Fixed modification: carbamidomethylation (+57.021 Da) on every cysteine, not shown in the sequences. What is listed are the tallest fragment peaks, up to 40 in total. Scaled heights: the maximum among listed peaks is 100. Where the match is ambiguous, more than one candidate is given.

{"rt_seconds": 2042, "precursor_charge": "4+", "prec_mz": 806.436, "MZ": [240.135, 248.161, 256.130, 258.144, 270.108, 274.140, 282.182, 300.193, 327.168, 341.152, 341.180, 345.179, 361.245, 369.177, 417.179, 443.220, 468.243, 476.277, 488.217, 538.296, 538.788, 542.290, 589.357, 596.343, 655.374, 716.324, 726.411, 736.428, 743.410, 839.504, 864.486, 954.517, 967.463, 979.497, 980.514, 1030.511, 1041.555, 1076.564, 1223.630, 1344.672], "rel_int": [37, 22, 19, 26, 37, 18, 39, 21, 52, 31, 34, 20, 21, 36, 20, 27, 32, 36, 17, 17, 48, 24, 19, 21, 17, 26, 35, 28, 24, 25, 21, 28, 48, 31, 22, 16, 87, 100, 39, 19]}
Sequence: VISVSAVGSM[Oxidation]KESIKPGDVVFPDQFIDLTK (prob. 0.90)
Elemental formula: C145H236N34O46S; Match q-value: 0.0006; Source protein: S-methyl-5'-thioadenosine phosphorylase (mtnP, A0A0K2GHH8); Residues: 89-118; Organism: Nitrospira moscoviensis; Neutral mass: 3221.715 Da; Order not shown by the fragments: V1-S3, V4-K11, E12-V20, P22-D23, T29-K30
Peak annotations:
y(2)+: 248.161
y(3)+: 361.245
y(4)+: 476.277
y(5)+: 589.357
y(6)+: 736.428
y(7)+: 864.486
y(9)+: 1076.564
y(9)++: 538.788
y(10)+: 1223.630
b(3)+: 300.193
b(11)++: 538.296
b(3)-H2O+: 282.182
VSA-H2O internal: 240.135
SVS-H2O internal: 256.130
VSA internal: 258.144
PGD internal: 270.108
SVS internal: 274.140
KES-H2O internal: 327.168
KES internal: 345.179
PGDV internal: 369.177
FPDQ internal: 488.217
PDQFID internal: 716.324

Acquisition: Species: Nitrospira moscoviensis. Sample details: strain: M-1; genome: NZ_CP011801.1; material: cells; medium: NOB mineral salts medium with nitrite; setting: membrane bioreactor, steady state; extract: membrane protein fraction (DDM solubilised). The proteins had been digested by trypsin. The instrument was Q Exactive.